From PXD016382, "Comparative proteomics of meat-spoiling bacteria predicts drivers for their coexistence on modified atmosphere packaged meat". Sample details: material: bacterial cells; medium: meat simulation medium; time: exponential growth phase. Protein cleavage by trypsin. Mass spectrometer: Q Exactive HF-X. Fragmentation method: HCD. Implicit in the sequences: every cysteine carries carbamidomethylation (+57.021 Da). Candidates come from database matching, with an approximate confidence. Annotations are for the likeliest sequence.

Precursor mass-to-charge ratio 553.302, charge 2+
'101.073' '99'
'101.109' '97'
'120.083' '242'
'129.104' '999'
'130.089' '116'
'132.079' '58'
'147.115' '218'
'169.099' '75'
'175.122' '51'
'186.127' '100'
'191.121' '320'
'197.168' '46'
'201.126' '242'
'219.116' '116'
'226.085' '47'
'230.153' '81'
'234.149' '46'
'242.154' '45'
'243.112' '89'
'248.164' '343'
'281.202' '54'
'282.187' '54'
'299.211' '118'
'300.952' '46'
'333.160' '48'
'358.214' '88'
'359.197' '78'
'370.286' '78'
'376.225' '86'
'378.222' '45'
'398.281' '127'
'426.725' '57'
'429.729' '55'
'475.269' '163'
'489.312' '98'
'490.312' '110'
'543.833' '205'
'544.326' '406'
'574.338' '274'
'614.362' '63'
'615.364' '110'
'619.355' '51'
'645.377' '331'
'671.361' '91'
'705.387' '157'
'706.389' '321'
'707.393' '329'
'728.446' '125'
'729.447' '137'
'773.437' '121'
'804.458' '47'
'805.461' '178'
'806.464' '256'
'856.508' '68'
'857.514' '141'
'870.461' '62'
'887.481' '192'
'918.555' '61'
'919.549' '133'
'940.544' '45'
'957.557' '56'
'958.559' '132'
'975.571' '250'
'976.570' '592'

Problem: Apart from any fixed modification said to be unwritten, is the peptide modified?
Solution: No.

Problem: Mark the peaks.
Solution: 175.122: y(1) +R; 475.269: y(4) +NSV; 574.338: y(5) +V; 645.377: y(6) +A; 773.437: y(7) +Q; 887.481: y(8) +N; 219.116: b(2) +AF; 333.160: b(3) +N; 870.461: y(8)-NH3; 191.121: a(2); 101.073: immonium Q; 120.083: immonium F

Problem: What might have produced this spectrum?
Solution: AFNQAVNSVR (confident, 99%)

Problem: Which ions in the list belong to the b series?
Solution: b2 and b3.

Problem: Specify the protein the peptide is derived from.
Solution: Alcohol dehydrogenase (adhP, A0A2R7ZZ46, Carnobacterium divergens), residues 244 to 253 (not unique: other genes encoding it, 2).

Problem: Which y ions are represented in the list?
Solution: y1, y4, y5, y6, y7 and y8.